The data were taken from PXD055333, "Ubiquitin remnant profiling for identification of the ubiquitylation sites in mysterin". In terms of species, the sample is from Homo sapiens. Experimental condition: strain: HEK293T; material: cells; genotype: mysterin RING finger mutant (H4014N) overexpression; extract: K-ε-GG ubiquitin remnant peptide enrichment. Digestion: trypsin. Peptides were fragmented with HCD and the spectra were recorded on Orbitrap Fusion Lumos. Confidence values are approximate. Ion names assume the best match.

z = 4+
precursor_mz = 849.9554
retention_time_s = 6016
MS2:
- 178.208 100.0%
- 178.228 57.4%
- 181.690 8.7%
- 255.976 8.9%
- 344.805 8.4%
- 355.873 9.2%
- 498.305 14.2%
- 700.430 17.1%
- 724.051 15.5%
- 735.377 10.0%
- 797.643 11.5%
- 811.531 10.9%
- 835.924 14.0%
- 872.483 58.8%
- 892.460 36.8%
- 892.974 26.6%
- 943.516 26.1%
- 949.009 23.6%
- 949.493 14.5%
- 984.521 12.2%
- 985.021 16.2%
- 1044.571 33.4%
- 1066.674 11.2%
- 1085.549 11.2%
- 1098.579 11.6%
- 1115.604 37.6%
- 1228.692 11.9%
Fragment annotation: 700.430 [y6], 872.483 [y8], 943.516 [y9], 1044.571 [y10], 1115.604 [y11], 1228.692 [y12], 498.305 [b4], 835.924 [b15++], 892.460 [b16++], 949.009 [b17++], 984.521 [b18++], 1098.579 [y11-NH3], 985.021 [b18++ iso1]
Best match: K(gg)AAIISAEGDSK(gg)AAELIANSLATAGDGLIELR
Reliability: speculative, 25%
Observed mass: 3395.792 Da